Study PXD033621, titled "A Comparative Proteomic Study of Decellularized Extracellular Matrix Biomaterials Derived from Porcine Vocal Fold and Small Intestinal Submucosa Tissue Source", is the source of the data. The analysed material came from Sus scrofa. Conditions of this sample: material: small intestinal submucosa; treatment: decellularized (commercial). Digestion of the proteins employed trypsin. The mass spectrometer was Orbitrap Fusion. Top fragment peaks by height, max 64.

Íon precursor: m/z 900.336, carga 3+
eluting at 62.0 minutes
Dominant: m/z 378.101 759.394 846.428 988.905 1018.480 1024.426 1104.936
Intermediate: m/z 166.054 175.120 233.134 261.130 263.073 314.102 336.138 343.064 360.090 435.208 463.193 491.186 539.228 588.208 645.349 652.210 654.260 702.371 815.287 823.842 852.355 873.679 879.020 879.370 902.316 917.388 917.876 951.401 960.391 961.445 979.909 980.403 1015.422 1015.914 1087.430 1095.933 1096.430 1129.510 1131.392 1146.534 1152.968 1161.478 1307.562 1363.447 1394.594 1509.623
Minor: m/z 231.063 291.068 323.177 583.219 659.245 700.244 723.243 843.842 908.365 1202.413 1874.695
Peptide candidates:
1. DDM[Oxidation]LC[Carboxymethyl]AGSEGHDSC[Carboxymethyl]QGDSGGPLVC[Carboxymethyl]R 99%
Mods: oxidation on M3, carboxymethylation on C5, carboxymethylation on C14 and carboxymethylation on C24
Calculated monoisotopic mass: 2697.9887 Da
Intensity explained: 88%
Explained peaks: 175.120 -> y1 +R | 336.138 -> y2 +C[Carboxymethyl] | 435.208 -> y3 +V | 645.349 -> y5 +PL | 323.177 -> y5++ | 702.371 -> y6 +G | 759.394 -> y7 +G | 846.428 -> y8 +S | 961.445 -> y9 +D | 1018.480 -> y10 +G | 1146.534 -> y11 +Q | 1307.562 -> y12 +C[Carboxymethyl] | 1394.594 -> y13 +S | 1509.623 -> y14 +D | 823.842 -> y15++ +H | 852.355 -> y16++ +G | 960.391 -> y18++ +SE | 988.905 -> y19++ +G | 1024.426 -> y20++ +A | 1104.936 -> y21++ +C[Carboxymethyl] | 1161.478 -> y22++ +L | 231.063 -> b2 +DD | 378.101 -> b3 +M[Oxidation] | 491.186 -> b4 +L | 652.210 -> b5 +C[Carboxymethyl] | 723.243 -> b6 +A | 1129.510 -> y11-NH3 | 843.842 -> y16-NH3++ | 908.365 -> y17-NH3++ | 951.401 -> y18-H2O++ | 979.909 -> y19-H2O++ | 980.403 -> y19-NH3++ | 1015.422 -> y20-H2O++ | 1015.914 -> y20-NH3++ | 1095.933 -> y21-H2O++ | 1096.430 -> y21-NH3++ | 1152.968 -> y22-NH3++ | 314.102 -> b3-CH4SO | 360.090 -> b3-H2O | 588.208 -> b5-CH4SO | 659.245 -> b6-CH4SO | 463.193 -> a4 | 879.020 -> prec-CH4SO+++ | 233.134 -> int M[Oxidation]L-CO | 261.130 -> int M[Oxidation]L | 263.073 -> int DM[Oxidation]